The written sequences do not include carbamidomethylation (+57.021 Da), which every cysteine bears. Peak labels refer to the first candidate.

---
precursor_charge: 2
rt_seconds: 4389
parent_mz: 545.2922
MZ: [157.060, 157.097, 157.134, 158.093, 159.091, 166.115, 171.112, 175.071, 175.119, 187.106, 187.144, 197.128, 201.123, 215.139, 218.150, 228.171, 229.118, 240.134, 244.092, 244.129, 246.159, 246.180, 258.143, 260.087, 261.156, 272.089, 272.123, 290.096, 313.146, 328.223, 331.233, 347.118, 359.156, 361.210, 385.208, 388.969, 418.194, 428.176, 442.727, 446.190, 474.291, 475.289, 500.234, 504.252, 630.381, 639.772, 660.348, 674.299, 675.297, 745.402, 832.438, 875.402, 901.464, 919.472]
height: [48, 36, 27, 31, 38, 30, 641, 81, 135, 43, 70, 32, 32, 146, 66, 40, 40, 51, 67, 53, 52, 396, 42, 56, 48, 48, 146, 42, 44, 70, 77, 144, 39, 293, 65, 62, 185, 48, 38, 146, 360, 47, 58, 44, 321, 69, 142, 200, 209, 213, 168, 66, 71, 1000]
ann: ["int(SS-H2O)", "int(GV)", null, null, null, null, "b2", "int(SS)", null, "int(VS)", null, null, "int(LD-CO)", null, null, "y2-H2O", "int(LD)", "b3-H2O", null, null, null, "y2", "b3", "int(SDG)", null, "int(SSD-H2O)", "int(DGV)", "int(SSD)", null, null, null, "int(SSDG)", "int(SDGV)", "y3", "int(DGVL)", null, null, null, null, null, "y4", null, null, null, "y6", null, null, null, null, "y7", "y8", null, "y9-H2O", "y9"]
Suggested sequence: AVSSDGVLDVK (prob. 0.99)
Precursor error: -1.4 ppm; Share of listed intensity explained: 66%; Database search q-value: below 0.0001; Protein: Organic hydroperoxide resistance protein (ohr, Q9HZZ3); Location: 22-32; Taxon: Pseudomonas aeruginosa; Observed mass: 1088.570 Da

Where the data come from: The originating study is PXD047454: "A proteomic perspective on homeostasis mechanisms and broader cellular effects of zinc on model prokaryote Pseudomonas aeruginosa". The sample analysed here came from Pseudomonas aeruginosa PAO1. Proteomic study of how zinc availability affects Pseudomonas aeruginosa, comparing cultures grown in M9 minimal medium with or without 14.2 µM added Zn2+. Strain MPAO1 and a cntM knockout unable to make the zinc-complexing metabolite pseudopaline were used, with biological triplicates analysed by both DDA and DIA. Sample details: material: cells; medium: M9 minimal medium; time: 16 h (mid-log phase). Proteins were proteolysed with trypsin. MS/MS acquired on Q Exactive.